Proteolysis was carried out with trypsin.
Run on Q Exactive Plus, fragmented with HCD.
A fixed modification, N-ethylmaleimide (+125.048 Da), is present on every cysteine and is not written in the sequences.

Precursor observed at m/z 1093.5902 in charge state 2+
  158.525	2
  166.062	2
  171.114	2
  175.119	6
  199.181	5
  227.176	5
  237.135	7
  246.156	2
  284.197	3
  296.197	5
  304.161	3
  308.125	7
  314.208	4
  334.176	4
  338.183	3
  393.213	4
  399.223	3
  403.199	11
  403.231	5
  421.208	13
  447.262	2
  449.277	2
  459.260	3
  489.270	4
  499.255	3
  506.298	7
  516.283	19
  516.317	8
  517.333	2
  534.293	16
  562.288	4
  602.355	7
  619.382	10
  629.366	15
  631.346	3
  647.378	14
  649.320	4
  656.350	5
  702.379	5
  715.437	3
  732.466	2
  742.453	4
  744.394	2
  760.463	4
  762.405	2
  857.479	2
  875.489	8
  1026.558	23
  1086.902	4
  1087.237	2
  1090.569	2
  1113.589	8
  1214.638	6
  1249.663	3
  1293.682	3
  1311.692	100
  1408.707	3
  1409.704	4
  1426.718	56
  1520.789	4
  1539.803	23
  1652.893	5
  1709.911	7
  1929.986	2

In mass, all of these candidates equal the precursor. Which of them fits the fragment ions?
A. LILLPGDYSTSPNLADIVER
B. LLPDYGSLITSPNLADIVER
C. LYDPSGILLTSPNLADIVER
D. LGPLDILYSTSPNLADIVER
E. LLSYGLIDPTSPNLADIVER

E. Match counts for b and y ions: 10 for A, 10 for B, 9 for C, 10 for D and 21 for E.

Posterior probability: 0.99
Fragment ions: 175.119 y(1) | 304.161 y(2) | 403.231 y(3) | 516.317 y(4) | 631.346 y(5) | 702.379 y(6) | 1026.558 y(9) | 1113.589 y(10) | 1214.638 y(11) | 1311.692 y(12) | 656.350 y(12)^2+ | 1426.718 y(13) | 1539.803 y(14) | 1652.893 y(15) | 1709.911 y(16) | 227.176 b(2) | 314.208 b(3) | 534.293 b(5) | 647.378 b(6) | 760.463 b(7) | 875.489 b(8) | 1293.682 y(12)-H2O | 1408.707 y(13)-H2O | 1409.704 y(13)-NH3 | 296.197 b(3)-H2O | 459.260 b(4)-H2O | 516.283 b(5)-H2O | 629.366 b(6)-H2O | 742.453 b(7)-H2O | 857.479 b(8)-H2O | 199.181 a(2) | 506.298 a(5) | 619.382 a(6) | 732.466 a(7) | 171.114 int. GL | 284.197 int. GLI | 308.125 int. SYG | 334.176 int. YGL | 399.223 int. GLID | 421.208 int. LSYG | 447.262 int. YGLI